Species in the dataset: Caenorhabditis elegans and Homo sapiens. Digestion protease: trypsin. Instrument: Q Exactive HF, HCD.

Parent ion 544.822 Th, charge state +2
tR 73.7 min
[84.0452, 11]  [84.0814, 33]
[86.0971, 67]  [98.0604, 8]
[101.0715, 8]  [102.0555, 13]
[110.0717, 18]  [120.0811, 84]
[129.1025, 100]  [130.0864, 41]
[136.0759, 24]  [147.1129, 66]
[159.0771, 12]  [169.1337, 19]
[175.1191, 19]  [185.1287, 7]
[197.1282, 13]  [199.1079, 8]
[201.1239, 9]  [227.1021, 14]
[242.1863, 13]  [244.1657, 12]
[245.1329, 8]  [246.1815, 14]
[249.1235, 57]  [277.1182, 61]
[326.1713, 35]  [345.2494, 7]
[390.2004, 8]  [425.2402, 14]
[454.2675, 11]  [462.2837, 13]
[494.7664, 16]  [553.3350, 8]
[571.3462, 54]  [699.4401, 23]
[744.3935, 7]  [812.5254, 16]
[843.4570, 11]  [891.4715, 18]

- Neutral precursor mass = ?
  Mass (neutral) 1087.629 Da, computed as (m/z − 1.00728) × 2.

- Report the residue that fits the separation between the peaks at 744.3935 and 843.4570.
  It works out to 99.0635, which fits valine (V) (residue mass 99.0684).

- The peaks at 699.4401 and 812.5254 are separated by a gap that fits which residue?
  The step is 113.0853; leucine or isoleucine (L/I) has residue mass 113.0841 and matches it.

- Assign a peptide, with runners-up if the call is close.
  FEIKPEVVK, 0.99

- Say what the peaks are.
  immonium E-H2O 84.0452, immonium K-NH3 84.0814, immonium L/I 86.0971, immonium E 102.0555, immonium F 120.0811, y1-H2O 129.1025, y1-NH3 130.0864, y1 147.1129, PE-CO internal 199.1079, PE internal 227.1021, IK internal 242.1863, y2 246.1815, a2 249.1235, b2 277.1182, PEV internal 326.1713, y3 345.2494, b3 390.2004, PEVV internal 425.2402, KPEV internal 454.2675, y8-H2O^2 462.2837, y5-H2O 553.3350, y5 571.3462, y6 699.4401, b6 744.3935, y7 812.5254, b7 843.4570

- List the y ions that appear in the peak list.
  y1, y2, y3, y5, y6 and y7.